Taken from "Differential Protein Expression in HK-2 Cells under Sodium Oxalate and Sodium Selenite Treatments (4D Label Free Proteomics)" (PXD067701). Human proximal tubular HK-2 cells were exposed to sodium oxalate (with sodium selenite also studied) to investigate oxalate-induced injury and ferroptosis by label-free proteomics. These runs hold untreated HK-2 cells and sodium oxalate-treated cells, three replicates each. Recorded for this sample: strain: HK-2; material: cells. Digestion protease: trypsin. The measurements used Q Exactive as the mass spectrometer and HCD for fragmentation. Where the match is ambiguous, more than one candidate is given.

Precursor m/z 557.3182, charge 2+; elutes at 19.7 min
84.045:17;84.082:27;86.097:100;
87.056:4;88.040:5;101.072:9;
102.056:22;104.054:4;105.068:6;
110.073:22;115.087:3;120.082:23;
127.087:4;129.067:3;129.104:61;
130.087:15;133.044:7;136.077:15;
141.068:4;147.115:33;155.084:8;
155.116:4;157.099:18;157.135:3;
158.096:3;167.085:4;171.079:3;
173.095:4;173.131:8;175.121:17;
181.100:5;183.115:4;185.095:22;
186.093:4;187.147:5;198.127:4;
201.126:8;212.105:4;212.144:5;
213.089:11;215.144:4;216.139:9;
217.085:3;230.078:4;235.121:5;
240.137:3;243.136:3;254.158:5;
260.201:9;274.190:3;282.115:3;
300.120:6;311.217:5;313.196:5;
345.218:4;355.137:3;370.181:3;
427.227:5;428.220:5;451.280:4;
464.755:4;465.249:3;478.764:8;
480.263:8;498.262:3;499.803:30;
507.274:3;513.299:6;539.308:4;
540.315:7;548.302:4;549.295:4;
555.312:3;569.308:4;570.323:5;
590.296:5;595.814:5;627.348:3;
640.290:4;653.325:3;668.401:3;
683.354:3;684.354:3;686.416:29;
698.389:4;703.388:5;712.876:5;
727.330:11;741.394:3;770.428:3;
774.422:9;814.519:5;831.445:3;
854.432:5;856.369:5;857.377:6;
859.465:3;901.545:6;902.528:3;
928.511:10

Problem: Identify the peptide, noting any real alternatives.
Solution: DPSKPESILK 99%

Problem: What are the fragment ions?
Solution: 86.097 [immonium L/I] | 129.104 [y1-H2O] | 147.115 [y1] | 499.803 [y9 2+] | 686.416 [y6] | 84.082 [immonium K-NH3] | 102.056 [immonium E] | 185.095 [a2] | 84.045 [immonium E-H2O] | 130.087 [y1-NH3] | 213.089 [b2] | 260.201 [y2] | 300.120 [b3] | 901.545 [y8] | 814.519 [y7] | 854.432 [b8] | 88.040 [a1] | 428.220 [b4] | 548.302 [precursor-H2O 2+] | 451.280 [y8 2+] | 282.115 [b3-H2O] | 668.401 [y6-H2O]